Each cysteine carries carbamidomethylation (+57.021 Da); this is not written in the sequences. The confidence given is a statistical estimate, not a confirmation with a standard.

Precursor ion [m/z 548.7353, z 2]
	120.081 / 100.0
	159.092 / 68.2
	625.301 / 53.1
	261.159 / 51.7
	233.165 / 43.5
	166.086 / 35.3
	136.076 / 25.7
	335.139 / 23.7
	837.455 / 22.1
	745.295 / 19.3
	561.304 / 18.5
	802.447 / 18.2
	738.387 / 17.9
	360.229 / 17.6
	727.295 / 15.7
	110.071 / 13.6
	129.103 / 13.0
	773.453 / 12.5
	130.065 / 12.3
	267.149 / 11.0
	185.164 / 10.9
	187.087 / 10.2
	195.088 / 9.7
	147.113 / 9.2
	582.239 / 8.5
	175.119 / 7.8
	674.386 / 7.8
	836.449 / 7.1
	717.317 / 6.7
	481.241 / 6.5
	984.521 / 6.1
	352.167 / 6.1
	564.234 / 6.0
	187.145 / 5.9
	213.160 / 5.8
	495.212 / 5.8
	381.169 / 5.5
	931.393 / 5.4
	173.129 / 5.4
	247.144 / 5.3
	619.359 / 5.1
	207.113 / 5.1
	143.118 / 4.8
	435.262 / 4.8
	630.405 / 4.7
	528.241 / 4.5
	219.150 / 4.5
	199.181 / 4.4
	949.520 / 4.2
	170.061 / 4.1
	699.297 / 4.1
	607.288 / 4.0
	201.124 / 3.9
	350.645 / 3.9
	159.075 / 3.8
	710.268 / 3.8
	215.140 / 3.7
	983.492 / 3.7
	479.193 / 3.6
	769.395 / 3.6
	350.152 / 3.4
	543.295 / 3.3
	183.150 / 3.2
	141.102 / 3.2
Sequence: GHWNSYWF - 0.85 / none of these - 0.15
Mods: none
Share of listed intensity explained: 37%
Backbone bonds with an ion: 6 of 7
Neutral mass: 1095.456 Da
Cleavage: one end was not made by the enzyme
Residues whose order the peaks leave open: G1-H2
Ion assignments: y1 +F (166.086); y2 +W (352.167); b2 +GH (195.088); b3 +W (381.169); b4 +N (495.212); b5 +S (582.239); b7 +YW (931.393); b5-H2O (564.234); b6-H2O (727.295); imm H (110.071); imm F (120.081); imm Y (136.076); imm W (159.092)

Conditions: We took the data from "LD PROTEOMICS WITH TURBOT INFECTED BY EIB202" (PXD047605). Organism of origin: Scophthalmus maximus. Sample details: material: liver lipid droplets; time: 48 hours post-injection; treatment: PBS injection (control). The proteins underwent trypsin digestion. MS instrument: Q Exactive HF | fragmentation: HCD.